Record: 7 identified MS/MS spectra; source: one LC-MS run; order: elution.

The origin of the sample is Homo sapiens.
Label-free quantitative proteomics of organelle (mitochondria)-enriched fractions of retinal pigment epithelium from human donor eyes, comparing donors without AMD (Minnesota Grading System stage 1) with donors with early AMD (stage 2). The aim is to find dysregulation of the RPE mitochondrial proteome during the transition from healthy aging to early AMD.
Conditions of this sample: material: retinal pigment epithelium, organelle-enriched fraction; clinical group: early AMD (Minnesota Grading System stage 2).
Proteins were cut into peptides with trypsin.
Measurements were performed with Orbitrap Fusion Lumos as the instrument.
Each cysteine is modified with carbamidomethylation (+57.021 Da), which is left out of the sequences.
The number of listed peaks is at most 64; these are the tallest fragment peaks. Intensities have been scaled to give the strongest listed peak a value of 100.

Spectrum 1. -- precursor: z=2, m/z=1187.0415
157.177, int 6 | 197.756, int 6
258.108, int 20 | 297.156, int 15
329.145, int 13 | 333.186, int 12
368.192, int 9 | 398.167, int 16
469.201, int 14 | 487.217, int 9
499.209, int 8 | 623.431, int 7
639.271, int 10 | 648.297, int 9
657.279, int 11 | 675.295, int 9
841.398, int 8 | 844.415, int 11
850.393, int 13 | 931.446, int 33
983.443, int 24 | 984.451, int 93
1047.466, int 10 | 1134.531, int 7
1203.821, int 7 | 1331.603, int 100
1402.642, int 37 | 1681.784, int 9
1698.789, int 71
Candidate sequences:
#1 DAAASASTPAQAPTSDSPVAEDASR (confidence 0.90)
Precursor mass error: -1.8 ppm
Intensity explained: 65%
Bond coverage: 10 of 24
From protein: FAD-linked sulfhydryl oxidase ALR (GFER, P55789)
Protein's organism: Homo sapiens
Observed mass: 2372.068 Da
Residues the ladder does not order: D1-A3, S5-A6, S7-T8, P9-Q11, P13-D16, P18-V19, A20-D22, A23-R25
Interpreted peaks:
| m/z | ion |
|---|---|
| 258.108 | b3 |
| 297.156 | internal-PAQ |
| 329.145 | b4 |
| 333.186 | y3 |
| 368.192 | internal-PAQA |
| 398.167 | b5-H2O |
| 469.201 | b6-H2O |
| 487.217 | b6 |
| 648.297 | y6 |
| 657.279 | b8-H2O |
| 675.295 | b8 |
| 844.415 | y8 |
| 931.446 | y9 |
| 1331.603 | y13 |
| 1402.642 | y14 |
| 1698.789 | y17 |

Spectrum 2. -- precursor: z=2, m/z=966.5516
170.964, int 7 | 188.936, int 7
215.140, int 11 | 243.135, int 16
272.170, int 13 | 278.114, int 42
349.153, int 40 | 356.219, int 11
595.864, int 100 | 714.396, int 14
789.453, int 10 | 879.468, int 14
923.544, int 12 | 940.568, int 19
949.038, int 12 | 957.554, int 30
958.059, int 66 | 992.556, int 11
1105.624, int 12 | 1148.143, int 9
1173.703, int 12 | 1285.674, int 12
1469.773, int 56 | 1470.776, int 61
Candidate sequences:
#1 EILLSADHIIIATGGRPR (confidence 0.90)
Precursor mass error: -3.4 ppm
Intensity explained: 57%
Bond coverage: 8 of 17
From protein: Thioredoxin reductase 2, mitochondrial (TXNRD2, Q9NNW7)
Protein's organism: Homo sapiens
Observed mass: 1931.089 Da
Residues the ladder does not order: E1-I2, L4-D7, A12-R16, P17-R18
Interpreted peaks:
| m/z | ion |
|---|---|
| 215.140 | a2 |
| 243.135 | b2 |
| 272.170 | y2 |
| 356.219 | b3 |
| 595.864 | y11++ |
| 714.396 | y7 |
| 879.468 | b8 |
| 923.544 | y9-NH3 |
| 940.568 | y9 |
| 957.554 | precursor-H2O++ |
| 958.059 | precursor-NH3++ |
| 992.556 | b9 |
| 1105.624 | b10 |
| 1173.703 | y11-NH3 |

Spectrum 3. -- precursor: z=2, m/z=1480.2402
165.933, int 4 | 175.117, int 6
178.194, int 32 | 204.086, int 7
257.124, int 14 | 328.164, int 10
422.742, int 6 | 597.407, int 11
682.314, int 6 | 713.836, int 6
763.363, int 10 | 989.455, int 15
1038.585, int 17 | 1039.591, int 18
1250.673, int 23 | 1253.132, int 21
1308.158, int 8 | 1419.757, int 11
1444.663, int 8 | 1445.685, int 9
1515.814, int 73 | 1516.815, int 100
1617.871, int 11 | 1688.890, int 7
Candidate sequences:
#1 GQAAQPEPSTGFTATPPAPDSPQEPLVLR (confidence 0.90)
Precursor mass error: -2.2 ppm
Intensity explained: 68%
Bond coverage: 8 of 28
From protein: Transmembrane and ubiquitin-like domain-containing protein 1 (TMUB1, Q9BVT8)
Protein's organism: Homo sapiens
Observed mass: 2958.466 Da
Residues the ladder does not order: G1-A3, Q5-E7, P8-T15, P16-A18, P19-D20, S21-E24, P25-L28
Interpreted peaks:
| m/z | ion |
|---|---|
| 175.117 | y1 |
| 257.124 | b3 |
| 328.164 | b4 |
| 597.407 | y5 |
| 682.314 | b7 |
| 1038.585 | y9 |
| 1039.591 | y9 isotope |
| 1250.673 | y11 |
| 1308.158 | y25-NH3++ |
| 1444.663 | b15 |
| 1515.814 | y14 |
| 1516.815 | y14 isotope |

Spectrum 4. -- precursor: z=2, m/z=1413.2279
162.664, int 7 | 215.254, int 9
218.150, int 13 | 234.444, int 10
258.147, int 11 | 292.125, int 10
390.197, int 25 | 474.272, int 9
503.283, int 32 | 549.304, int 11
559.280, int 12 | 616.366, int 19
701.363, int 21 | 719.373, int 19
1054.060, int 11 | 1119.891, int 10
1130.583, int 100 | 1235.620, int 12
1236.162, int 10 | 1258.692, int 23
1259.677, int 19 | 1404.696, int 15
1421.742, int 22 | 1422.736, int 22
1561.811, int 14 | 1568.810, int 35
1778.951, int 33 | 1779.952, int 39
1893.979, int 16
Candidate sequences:
#1 SLGVGYAAVDNPIFYKPNTAMLLGDAK (confidence 0.90)
Precursor mass error: -2.0 ppm
Intensity explained: 77%
Bond coverage: 11 of 26
From protein: NAD(P) transhydrogenase, mitochondrial (NNT, Q13423)
Protein's organism: Homo sapiens
Observed mass: 2824.441 Da
Residues the ladder does not order: S1-G3, V4-A8, V9-N11, P12-I13, P17-M21, G24-D25, A26-K27
Interpreted peaks:
| m/z | ion |
|---|---|
| 218.150 | y2 |
| 258.147 | b3 |
| 390.197 | y4 |
| 503.283 | y5 |
| 559.280 | b6-H2O |
| 616.366 | y6 |
| 701.363 | b8-H2O |
| 719.373 | b8 |
| 1054.060 | y19++ |
| 1130.583 | y11 |
| 1258.692 | y12 |
| 1404.696 | b14 |
| 1421.742 | y13 |
| 1422.736 | y13 isotope |
| 1568.810 | y14 |
| 1778.951 | y16 |
| 1779.952 | y16 isotope |

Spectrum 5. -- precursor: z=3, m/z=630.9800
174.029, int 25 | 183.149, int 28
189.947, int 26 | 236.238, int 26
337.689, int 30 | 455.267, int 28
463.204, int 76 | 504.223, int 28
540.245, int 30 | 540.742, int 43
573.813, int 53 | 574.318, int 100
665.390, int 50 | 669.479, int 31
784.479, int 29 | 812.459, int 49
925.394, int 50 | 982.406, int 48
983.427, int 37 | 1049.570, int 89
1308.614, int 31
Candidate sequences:
#1 LPGLLGNFPGPFEEEM(ox)K (confidence 0.90)
Precursor mass error: -2.7 ppm
Intensity explained: 36%
Bond coverage: 4 of 16
From protein: Acid ceramidase (ASAH1, Q13510)
Protein's organism: Homo sapiens
Observed mass: 1889.918 Da
Residues the ladder does not order: L1-N7, P11-K17
Interpreted peaks:
| m/z | ion |
|---|---|
| 183.149 | a2 |
| 463.204 | y7++ |
| 540.245 | y9++ |
| 665.390 | b7 |
| 812.459 | b8 |
| 925.394 | y7 |
| 982.406 | y8 |

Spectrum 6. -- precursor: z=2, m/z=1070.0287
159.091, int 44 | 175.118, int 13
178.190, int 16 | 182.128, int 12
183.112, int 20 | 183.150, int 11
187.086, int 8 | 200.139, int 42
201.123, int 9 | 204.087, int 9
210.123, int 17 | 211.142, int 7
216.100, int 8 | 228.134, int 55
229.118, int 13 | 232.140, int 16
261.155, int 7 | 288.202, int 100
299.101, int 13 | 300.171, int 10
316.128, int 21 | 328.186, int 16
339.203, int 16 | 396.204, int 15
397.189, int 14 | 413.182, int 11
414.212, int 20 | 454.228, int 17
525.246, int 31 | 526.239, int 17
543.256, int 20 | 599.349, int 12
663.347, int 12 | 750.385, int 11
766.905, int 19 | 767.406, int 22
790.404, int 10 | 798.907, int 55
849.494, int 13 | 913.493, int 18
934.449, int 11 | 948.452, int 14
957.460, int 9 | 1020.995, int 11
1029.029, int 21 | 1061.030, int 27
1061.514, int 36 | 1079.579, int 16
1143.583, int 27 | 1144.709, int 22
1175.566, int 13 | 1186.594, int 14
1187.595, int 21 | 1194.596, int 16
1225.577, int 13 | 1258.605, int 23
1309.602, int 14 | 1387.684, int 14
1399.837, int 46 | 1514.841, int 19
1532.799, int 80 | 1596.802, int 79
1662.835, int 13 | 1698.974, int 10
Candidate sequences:
#1 QVWEPLQDTEHLIM(ox)DLR (confidence 0.99)
Precursor mass error: -1.8 ppm
Intensity explained: 68%
Bond coverage: 10 of 16
From protein: Retinol-binding protein 3 (RBP3, P10745)
Protein's organism: Homo sapiens
Observed mass: 2138.043 Da
Residues the ladder does not order: Q1-V2, L6-Q7, T9-E10, H11-L12, I13-D15
Interpreted peaks:
| m/z | ion |
|---|---|
| 159.091 | imm W |
| 175.118 | y1 |
| 183.150 | internal-PL-CO |
| 200.139 | a2 |
| 201.123 | internal-DL-CO |
| 210.123 | b2-H2O |
| 211.142 | internal-PL |
| 228.134 | b2 |
| 229.118 | internal-DL |
| 288.202 | y2 |
| 316.128 | internal-WE |
| 339.203 | internal-PLQ |
| 396.204 | b3-H2O |
| 397.189 | b3-NH3 |
| 413.182 | internal-WEP |
| 414.212 | b3 |
| 454.228 | internal-PLQD |
| 525.246 | b4-H2O |
| 543.256 | b4 |
| 599.349 | y5-CH4SO |
| 663.347 | y5 |
| 750.385 | y12++ |
| 766.905 | y13-CH4SO++ |
| 767.406 | y13-CH4SO++ isotope |
| 798.907 | y13++ |
| 849.494 | y7-CH4SO |
| 913.493 | y7 |
| 1061.030 | precursor-H2O++ |
| 1061.514 | precursor-NH3++ |
| 1079.579 | y9-CH4SO |
| 1143.583 | y9 |
| 1258.605 | y10 |
| 1532.799 | y13-CH4SO |
| 1596.802 | y13 |

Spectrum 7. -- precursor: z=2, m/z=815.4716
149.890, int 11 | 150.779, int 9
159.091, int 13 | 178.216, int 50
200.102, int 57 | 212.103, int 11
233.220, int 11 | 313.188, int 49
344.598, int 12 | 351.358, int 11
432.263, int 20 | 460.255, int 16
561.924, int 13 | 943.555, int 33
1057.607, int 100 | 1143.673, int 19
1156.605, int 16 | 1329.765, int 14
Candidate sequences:
#1 AQLFIPLNISCLLK (confidence 0.90)
Precursor mass error: -2.3 ppm
Intensity explained: 52%
Bond coverage: 4 of 13
From protein: GATOR1 complex protein DEPDC5 (DEPDC5, O75140)
Protein's organism: Homo sapiens
Observed mass: 1628.929 Da
Residues the ladder does not order: A1-Q2, P6-K14
Interpreted peaks:
| m/z | ion |
|---|---|
| 200.102 | b2 |
| 313.188 | b3 |
| 432.263 | a4 |
| 460.255 | b4 |
| 1057.607 | y9 |